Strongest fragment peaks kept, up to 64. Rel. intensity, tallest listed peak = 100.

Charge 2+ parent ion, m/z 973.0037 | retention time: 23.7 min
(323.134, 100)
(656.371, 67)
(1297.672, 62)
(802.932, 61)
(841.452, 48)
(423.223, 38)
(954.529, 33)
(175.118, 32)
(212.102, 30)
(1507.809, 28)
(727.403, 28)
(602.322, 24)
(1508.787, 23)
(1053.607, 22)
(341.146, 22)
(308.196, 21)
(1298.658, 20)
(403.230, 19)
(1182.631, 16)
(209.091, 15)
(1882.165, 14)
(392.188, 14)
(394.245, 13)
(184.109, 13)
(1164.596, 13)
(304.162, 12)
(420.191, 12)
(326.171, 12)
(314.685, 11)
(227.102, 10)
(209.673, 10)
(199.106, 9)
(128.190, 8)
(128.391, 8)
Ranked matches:
1. EPNPPIDEVINAPGVVER	99%
Modifications: none | Calculated mass: 1943.9953 Da | Matched intensity: 82% | Source protein: Importin subunit alpha (kpna6.L, Q70PC5) | Precursor neutral mass: 1943.993 Da | Residues the ladder does not order: E1-P2, P5-I6, P13-V15
What each peak is: 175.118: y1, 304.162: y2, 403.230: y3, 656.371: y6, 727.403: y7, 841.452: y8, 954.529: y9, 1053.607: y10, 1182.631: y11, 1297.672: y12, 1507.809: y14, 802.932: y15++, 227.102: b2, 341.146: b3, 209.091: b2-H2O, 323.134: b3-H2O, 420.191: b4-H2O, 199.106: a2, 184.109: int(PN-CO), 212.102: int(PN), 308.196: int(PPI), 326.171: int(PID), 423.223: int(PPID)

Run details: The biological material was derived from Xenopus laevis. The sample was digested using trypsin. MS used: Orbitrap Fusion Lumos.